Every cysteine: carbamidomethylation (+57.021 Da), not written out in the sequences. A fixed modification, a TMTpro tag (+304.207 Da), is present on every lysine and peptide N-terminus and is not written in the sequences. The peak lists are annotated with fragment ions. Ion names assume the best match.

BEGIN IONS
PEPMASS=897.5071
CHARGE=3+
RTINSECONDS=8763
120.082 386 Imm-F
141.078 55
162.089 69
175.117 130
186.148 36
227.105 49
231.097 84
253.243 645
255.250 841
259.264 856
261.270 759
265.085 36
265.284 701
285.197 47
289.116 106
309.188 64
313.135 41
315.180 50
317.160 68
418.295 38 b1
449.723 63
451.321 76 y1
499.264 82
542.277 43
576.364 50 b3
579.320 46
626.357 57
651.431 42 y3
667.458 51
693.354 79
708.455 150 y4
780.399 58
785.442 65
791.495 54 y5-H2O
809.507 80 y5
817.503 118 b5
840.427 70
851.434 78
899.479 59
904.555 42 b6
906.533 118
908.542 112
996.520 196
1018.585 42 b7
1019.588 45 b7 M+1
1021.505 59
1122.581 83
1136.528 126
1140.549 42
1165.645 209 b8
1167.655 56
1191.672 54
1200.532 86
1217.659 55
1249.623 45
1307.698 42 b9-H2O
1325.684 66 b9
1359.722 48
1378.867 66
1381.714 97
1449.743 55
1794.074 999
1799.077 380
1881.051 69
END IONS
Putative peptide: LGTLQSNFCASSLVVTGTVK (prob. 90%)
Bond coverage: 11 of 19 | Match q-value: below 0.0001

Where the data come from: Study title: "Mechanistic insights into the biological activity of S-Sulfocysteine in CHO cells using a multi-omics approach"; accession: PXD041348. organism=Cricetulus griseus. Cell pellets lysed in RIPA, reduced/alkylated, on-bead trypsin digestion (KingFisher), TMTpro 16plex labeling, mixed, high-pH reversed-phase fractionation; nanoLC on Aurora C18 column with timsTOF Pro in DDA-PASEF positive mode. Experimental condition: run type: fraction series; strain: CHO-K1 GS; material: cells; extract: tryptic peptides, high pH reversed-phase fraction; fraction: fraction 4. Protease used: trypsin. Instrument of acquisition: timsTOF Pro.